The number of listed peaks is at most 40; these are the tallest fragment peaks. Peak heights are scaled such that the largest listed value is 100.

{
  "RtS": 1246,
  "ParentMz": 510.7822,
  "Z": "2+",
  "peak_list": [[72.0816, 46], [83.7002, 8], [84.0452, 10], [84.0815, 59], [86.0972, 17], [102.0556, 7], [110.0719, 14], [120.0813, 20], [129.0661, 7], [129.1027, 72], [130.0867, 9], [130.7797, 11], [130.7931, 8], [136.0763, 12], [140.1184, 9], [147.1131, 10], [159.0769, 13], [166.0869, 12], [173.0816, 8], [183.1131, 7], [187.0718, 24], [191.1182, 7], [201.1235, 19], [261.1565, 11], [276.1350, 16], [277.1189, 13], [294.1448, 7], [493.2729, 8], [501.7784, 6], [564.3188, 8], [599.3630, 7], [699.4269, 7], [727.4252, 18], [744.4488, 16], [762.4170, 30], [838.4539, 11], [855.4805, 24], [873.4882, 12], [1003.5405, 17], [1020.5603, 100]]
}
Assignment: VSRKQGAQF
Est. probability: 0.90
Modifications: none; Theoretical neutral mass: 1019.5512 Da; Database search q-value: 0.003
Labelled peaks: 166.0869 is y1, 294.1448 is y2, 599.3630 is b5, 727.4252 is b7, 855.4805 is b8, 276.1350 is y2-H2O, 277.1189 is y2-NH3, 838.4539 is b8-NH3, 699.4269 is a7, 501.7784 is p-H2O²⁺, 1020.5603 is p, 72.0816 is imm. V, 84.0452 is imm. Q-NH3, 84.0815 is imm. K-NH3, 120.0813 is imm. F

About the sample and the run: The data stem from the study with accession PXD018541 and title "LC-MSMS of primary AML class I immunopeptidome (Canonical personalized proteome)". In terms of species, the sample is from Homo sapiens. Sample details: material: leukemic blasts; clinical group: acute myeloid leukemia; extract: MHC class I peptides. Peptides analyzed as is, no protease digest. Instrument for these spectra: Q Exactive HF.